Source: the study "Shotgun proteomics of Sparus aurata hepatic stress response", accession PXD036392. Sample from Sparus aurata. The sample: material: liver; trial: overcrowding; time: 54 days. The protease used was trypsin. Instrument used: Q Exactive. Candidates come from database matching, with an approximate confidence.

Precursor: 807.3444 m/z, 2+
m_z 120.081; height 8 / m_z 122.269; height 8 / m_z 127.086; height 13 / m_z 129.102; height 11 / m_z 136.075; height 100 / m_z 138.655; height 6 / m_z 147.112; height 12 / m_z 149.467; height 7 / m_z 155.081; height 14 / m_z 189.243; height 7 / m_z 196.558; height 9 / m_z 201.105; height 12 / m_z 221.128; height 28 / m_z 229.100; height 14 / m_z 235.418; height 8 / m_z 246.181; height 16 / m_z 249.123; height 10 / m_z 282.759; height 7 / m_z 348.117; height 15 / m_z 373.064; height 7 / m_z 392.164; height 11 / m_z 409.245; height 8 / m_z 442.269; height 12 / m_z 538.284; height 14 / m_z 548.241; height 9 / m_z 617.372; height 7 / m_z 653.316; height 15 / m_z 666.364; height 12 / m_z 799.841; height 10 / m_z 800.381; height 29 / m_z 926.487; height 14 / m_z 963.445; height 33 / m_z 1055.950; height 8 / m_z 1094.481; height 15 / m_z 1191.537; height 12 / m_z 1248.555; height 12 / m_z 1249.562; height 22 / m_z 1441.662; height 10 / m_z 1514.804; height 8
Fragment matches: {"147.11": "y1", "246.18": "y2", "409.25": "y3", "538.28": "y4", "653.32": "y5", "800.38": "y6", "963.45": "y7", "1094.48": "y8", "1191.54": "y9", "1248.56": "y10", "129.10": "y1-H2O", "348.12": "b3-H2O", "127.09": "internal GP-CO", "155.08": "internal GP", "201.11": "internal PM-CO", "229.10": "internal PM", "392.16": "internal PMY", "120.08": "imm. F", "136.08": "imm. Y"}
Shortlist: {"DSYGPMYFDEYVK": "very high, 99%"}
Molecular formula: C75H100N14O24S
Precursor mass error: -0.8 ppm
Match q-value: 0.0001
Protein: Retinol dehydrogenase 1 (rdh1, A0A671YT31)
Residues: 256-268
Measured neutral mass: 1612.674 Da
Stretches of unproven order: D1-Y3